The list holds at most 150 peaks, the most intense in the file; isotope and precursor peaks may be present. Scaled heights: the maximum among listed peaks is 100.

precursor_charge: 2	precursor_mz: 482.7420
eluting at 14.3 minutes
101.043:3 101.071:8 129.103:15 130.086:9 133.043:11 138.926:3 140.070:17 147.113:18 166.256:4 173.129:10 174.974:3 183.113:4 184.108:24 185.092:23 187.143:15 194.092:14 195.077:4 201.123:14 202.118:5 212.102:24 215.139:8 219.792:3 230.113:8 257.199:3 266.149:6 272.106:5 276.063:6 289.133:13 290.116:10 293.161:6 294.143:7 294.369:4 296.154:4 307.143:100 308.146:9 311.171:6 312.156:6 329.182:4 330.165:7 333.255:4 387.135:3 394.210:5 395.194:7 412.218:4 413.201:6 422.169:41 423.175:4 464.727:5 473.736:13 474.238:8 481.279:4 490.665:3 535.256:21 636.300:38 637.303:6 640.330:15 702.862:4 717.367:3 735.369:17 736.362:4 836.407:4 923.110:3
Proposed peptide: QTVTIDC(+57.02)K
How sure: confident, 99%
Mods: carbamidomethylation on C7 | Molecular formula: C39H69N11O15S | Calculated mass: 963.4695 Da | Share of listed intensity explained: 73% | Bond coverage: 6 of 7
Peak identities: y2 (307.143), y3 (422.169), y5 (636.300), b2-H2O (212.102), y4 (535.256), y1 (147.113), y6 (735.369), internal-TI-CO (187.143), y1-H2O (129.103), b6-H2O (640.330), internal-TV (201.123), y2-H2O (289.133), parent-H2O++ (473.736), immonium C(cam) (133.043), y2-NH3 (290.116), internal-TV-CO (173.129), y2 isotope (308.146), y1-NH3 (130.086), b2 (230.113), parent-H2O++ isotope (474.238), internal-TI (215.139), a1 (101.071), internal-TID (330.165), y5 isotope (637.303), internal-DC(+57.02) (276.063), b4-NH3 (413.201), b3-H2O (311.171), b3-NH3 (312.156), a2 (202.118), b4-H2O (412.218), internal-TV-H2O (183.113), y3 isotope (423.175), b3 (329.182)

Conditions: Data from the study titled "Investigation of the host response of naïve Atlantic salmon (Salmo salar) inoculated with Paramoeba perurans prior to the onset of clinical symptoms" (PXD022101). The biological source of the sample is Salmo salar. The sample: material: blood serum. Protease: trypsin. Fragment spectra were generated by HCD and measured on Q Exactive.